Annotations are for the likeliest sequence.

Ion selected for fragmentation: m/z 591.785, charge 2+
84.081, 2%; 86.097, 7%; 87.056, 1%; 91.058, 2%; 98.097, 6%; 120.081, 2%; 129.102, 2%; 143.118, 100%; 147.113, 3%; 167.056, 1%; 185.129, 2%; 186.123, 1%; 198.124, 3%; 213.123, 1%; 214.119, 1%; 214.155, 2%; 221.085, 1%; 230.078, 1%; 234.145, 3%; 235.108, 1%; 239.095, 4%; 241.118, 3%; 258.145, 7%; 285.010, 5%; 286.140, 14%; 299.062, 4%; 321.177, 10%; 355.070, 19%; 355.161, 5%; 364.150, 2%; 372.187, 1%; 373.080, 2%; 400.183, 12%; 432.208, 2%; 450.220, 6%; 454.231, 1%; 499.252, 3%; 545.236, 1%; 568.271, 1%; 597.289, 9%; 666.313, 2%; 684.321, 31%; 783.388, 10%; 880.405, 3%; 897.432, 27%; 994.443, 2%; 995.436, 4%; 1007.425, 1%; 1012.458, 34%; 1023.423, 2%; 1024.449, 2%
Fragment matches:
m/z 84.081: K-NH3 immonium
m/z 86.097: L/I immonium
m/z 87.056: N immonium
m/z 120.081: F immonium
m/z 129.102: y1-H2O
m/z 143.118: a1
m/z 147.113: y1
m/z 186.123: int NV-CO
m/z 214.119: int NV
m/z 230.078: int DN
m/z 234.145: y2
m/z 235.108: int SF
m/z 258.145: a2
m/z 286.140: b2
m/z 321.177: y3
m/z 364.150: int SFE
m/z 372.187: a3
m/z 400.183: b3
m/z 432.208: y4-H2O
m/z 450.220: y4
m/z 499.252: b4
m/z 568.271: b5-H2O
m/z 597.289: y5
m/z 666.313: y6-H2O
m/z 684.321: y6
m/z 783.388: y7
m/z 880.405: y8-NH3
m/z 897.432: y8
m/z 994.443: y9-H2O
m/z 995.436: y9-NH3
m/z 1012.458: y9
Candidate: [Carbamidomethyl]-IDNVSFESSK [more likely than not, 80%]; else another sequence or form [less likely, 20%]

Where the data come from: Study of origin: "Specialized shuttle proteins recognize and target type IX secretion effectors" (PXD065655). The sample was taken from Flavobacterium johnsoniae. Recorded for this sample: strain: CJ1827 (streptomycin-resistant derivative of ATCC 17061); material: cell lysate; medium: Casitone Yeast Extract (CYE); extract: anti-GFP co-immunoprecipitation after DSSO cross-linking. Cleaved with trypsin. Data were collected on Q Exactive Plus. Fragment m/z values are singly charged equivalents where a charge could be assigned, and as recorded otherwise.